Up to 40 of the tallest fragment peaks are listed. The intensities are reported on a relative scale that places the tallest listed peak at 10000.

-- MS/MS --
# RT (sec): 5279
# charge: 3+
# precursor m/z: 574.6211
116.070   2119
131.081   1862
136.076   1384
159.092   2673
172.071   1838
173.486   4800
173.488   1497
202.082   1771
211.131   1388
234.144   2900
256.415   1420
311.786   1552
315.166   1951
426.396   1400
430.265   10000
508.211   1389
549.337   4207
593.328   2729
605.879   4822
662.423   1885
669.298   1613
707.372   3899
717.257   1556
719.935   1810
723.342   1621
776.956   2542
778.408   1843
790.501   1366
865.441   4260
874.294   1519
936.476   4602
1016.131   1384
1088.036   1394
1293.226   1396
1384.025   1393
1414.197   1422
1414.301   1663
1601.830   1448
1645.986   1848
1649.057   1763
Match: NSIEGWVASANYPVSK (confidence 99%)
Molecular formula: C77H116N20O25; Intensity explained: 42%; Species: Chlamydomonas reinhardtii; Neutral mass: 1720.841 Da
Fragment assignments:
* 136.076 = immonium Y
* 159.092 = immonium W
* 202.082 = b2
* 234.144 = y2
* 315.166 = b3
* 430.265 = y4
* 593.328 = y5
* 669.298 = b6-H2O
* 707.372 = y6
* 778.408 = y7
* 865.441 = y8
* 936.476 = y9

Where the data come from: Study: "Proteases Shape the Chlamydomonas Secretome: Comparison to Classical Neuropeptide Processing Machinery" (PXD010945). The sample under study is from Chlamydomonas reinhardtii. Sample conditions: material: soluble secretome of mating gametes; extract: SDS-PAGE gel slice, tryptic digest. Proteolysis: trypsin. Acquisition instrument: Orbitrap Fusion.